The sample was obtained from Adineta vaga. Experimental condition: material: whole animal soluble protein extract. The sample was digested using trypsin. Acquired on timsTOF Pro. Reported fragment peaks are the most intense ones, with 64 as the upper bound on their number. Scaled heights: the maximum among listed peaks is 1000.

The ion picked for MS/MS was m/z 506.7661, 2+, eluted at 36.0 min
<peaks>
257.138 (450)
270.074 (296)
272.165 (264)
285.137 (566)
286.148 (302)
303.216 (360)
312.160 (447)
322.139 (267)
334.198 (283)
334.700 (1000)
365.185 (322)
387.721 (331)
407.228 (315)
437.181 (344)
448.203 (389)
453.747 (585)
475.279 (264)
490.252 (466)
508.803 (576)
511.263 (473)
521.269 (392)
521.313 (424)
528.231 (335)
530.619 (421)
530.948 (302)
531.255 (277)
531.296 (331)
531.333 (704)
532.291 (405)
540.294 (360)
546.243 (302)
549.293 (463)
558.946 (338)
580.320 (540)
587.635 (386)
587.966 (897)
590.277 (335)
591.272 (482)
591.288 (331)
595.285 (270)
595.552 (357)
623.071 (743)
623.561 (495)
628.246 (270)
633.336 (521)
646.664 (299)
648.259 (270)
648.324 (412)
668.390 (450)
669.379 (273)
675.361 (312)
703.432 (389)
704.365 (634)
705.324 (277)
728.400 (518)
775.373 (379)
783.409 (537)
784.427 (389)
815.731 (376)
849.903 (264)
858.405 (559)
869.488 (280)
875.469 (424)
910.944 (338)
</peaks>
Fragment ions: 257.138 a2, 285.137 b2, 590.277 b5, 728.400 y6, 875.469 y7
Best candidate: HFFTGLYK
ID confidence: strong
Alternatives: none close
Modified residues: none
Theoretical neutral mass: 1011.5178 Da
Bond coverage: 3 of 7
Stretches of unproven order: F3-G5, L6-K8